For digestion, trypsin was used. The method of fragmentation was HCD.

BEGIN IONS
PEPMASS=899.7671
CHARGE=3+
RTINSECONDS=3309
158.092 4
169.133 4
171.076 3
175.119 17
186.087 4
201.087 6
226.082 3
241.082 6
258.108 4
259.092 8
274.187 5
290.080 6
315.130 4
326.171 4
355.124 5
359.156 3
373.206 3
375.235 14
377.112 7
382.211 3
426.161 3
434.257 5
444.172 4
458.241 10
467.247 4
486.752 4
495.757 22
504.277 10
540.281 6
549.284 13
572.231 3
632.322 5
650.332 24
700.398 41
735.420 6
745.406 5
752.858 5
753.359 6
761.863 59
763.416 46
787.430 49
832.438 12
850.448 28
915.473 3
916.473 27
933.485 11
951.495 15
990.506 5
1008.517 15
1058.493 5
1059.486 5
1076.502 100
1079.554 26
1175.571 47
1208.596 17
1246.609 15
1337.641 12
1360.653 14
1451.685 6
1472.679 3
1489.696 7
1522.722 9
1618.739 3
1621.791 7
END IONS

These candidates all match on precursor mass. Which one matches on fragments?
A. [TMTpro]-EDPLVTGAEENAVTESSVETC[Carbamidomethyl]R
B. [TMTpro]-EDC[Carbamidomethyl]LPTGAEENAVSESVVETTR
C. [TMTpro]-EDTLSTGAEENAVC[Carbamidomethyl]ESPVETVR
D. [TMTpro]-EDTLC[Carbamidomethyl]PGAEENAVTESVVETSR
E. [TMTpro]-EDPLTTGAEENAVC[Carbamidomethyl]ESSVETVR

Answer: C, [TMTpro]-EDTLSTGAEENAVC[Carbamidomethyl]ESPVETVR. Matched b and y ions per candidate: 3 for A, 3 for B, 26 for C, 5 for D and 6 for E.

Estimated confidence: very high, 99%
Peak assignments:
| m/z | ion |
|---|---|
| 175.12 | y1+ |
| 274.19 | y2+ |
| 375.24 | y3+ |
| 504.28 | y4+ |
| 700.40 | y6+ |
| 787.43 | y7+ |
| 916.47 | y8+ |
| 1076.50 | y9+ |
| 1175.57 | y10+ |
| 1246.61 | y11+ |
| 1360.65 | y12+ |
| 1489.70 | y13+ |
| 1618.74 | y14+ |
| 434.26 | b1+ |
| 549.28 | b2+ |
| 650.33 | b3+ |
| 763.42 | b4+ |
| 850.45 | b5+ |
| 951.50 | b6+ |
| 1008.52 | b7+ |
| 1079.55 | b8+ |
| 1208.60 | b9+ |
| 1337.64 | b10+ |
| 1451.69 | b11+ |
| 1522.72 | b12+ |
| 1621.79 | b13+ |
| 158.09 | y1-NH3+ |
| 1058.49 | y9-H2O+ |
| 1059.49 | y9-NH3+ |
| 1472.68 | y13-NH3+ |
| 632.32 | b3-H2O+ |
| 745.41 | b4-H2O+ |
| 832.44 | b5-H2O+ |
| 933.49 | b6-H2O+ |
| 990.51 | b7-H2O+ |
| 735.42 | a4+ |
| 186.09 | internal-NA |
| 201.09 | internal-AE |
| 241.08 | internal-EE-H2O |
| 258.11 | internal-GAE |
| 259.09 | internal-EE |
| 290.08 | internal-C[Carbamidomethyl]E |
| 315.13 | internal-ENA |
| 326.17 | internal-PVE |
| 359.16 | internal-TGAE |
| 377.11 | internal-C[Carbamidomethyl]ES |
| 444.17 | internal-AEEN |